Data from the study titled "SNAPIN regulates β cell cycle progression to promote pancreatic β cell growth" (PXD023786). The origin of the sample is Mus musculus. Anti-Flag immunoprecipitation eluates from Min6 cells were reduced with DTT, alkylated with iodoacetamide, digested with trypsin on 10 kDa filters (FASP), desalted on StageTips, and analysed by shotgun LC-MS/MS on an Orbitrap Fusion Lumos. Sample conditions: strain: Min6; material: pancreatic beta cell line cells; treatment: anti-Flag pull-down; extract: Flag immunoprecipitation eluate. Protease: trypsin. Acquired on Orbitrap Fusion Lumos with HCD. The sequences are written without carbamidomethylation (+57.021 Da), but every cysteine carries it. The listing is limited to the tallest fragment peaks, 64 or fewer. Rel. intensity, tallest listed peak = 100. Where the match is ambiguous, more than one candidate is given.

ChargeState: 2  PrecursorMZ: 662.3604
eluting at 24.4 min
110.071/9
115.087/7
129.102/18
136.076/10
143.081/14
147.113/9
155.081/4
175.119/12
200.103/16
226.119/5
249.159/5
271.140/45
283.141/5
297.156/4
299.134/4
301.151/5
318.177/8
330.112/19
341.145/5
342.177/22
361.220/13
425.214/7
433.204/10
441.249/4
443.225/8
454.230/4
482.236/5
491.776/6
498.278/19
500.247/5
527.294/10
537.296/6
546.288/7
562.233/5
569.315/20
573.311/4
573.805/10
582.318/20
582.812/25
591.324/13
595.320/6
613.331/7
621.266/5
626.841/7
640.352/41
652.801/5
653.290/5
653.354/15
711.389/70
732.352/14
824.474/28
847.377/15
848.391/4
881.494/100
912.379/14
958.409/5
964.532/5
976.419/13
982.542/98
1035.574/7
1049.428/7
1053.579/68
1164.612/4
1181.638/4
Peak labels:
175.119 → y1 +R
361.220 → y3 +SV
498.278 → y4 +H
569.315 → y5 +A
640.352 → y6 +A
711.389 → y7 +A
824.474 → y8 +L
881.494 → y9 +G
441.249 → y9 2+
982.542 → y10 +T
491.776 → y10 2+
1053.579 → y11 +A
527.294 → y11 2+
1181.638 → y12 +Q
591.324 → y12 2+
626.841 → y13 2+ +A
143.081 → b2 +AA
271.140 → b3 +Q
342.177 → b4 +A
443.225 → b5 +T
500.247 → b6 +G
613.331 → b7 +L
964.532 → y10-H2O
1035.574 → y11-H2O
1164.612 → y12-NH3
582.318 → y12-H2O 2+
582.812 → y12-NH3 2+
425.214 → b5-H2O
482.236 → b6-H2O
595.320 → b7-H2O
115.087 → a2
653.354 → prec-H2O 2+
200.103 → internal-AQ
283.141 → internal-QAT-H2O
301.151 → internal-QAT
110.071 → imm H
Peptide: AAQATGLAAAHSVR [99%]
Elemental formula: C55H94N20O18
Mass error: +0.6 ppm
Explained intensity: 77%
Bond coverage: 12 of 13
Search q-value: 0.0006
Protein: Biogenesis of lysosome-related organelles complex 1 subunit 3 (Bloc1s3, Q5U5M8)
Taxon: Mus musculus
Residues whose order the peaks leave open: S12-V13